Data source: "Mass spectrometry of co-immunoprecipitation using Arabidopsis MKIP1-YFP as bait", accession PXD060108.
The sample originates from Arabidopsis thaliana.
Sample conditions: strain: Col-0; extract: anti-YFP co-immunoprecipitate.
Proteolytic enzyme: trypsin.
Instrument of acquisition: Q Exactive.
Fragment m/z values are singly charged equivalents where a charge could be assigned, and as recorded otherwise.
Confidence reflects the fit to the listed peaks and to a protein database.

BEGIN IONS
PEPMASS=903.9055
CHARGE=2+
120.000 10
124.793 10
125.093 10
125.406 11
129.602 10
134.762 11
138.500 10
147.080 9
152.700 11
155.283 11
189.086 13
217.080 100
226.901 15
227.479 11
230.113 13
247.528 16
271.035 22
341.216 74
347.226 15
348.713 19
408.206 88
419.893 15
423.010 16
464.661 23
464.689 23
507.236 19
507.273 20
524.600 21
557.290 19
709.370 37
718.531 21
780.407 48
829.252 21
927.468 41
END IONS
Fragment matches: b2 217.080 | y4 408.206 | y8 780.407 | y9 927.468 | y7 709.370 | y5 507.273 | a2 189.086
ID: SEVDDGNYFATTVSSSK 90%
Monoisotopic mass: 1805.7956 Da
Mass error: +0.5 ppm
Explained intensity: 43%
Order taken from the database: S1-E2, V3-Y8, S14-K17